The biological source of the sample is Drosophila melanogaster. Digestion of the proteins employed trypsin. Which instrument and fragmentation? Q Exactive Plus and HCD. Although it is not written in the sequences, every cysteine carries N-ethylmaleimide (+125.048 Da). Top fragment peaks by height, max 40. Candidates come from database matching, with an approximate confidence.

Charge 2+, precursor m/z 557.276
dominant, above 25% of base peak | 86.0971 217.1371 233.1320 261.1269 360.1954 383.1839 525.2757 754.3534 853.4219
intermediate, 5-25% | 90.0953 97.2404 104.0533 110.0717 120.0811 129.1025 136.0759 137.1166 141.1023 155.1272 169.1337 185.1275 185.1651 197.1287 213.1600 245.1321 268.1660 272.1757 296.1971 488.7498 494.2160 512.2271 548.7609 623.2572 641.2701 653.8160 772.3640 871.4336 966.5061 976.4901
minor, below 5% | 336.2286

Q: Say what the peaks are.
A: 86.0971 (imm L/I), 104.0533 (imm M), 137.1166 (y1-H2O), 155.1272 (y1), 185.1651 (int. LV-CO), 197.1287 (b2-CH4SO), 213.1600 (int. LV), 233.1320 (a2), 261.1269 (b2), 296.1971 (b3-CH4SO), 360.1954 (b3), 383.1839 (y2), 494.2160 (y3-H2O), 512.2271 (y3), 525.2757 (p-CH4SO++), 548.7609 (p-NH3++), 623.2572 (y4-H2O), 641.2701 (y4), 754.3534 (y5), 853.4219 (y6), 966.5061 (y7)

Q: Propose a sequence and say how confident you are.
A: M(ox)LVIEECK(+8) - 99%

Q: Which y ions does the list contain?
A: y1, y2, y3, y4, y5, y6 and y7.

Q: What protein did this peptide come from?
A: T-complex protein 1 subunit epsilon (CCT5, Q7KKI0), residues 372 to 379 (shared; other genes: 1).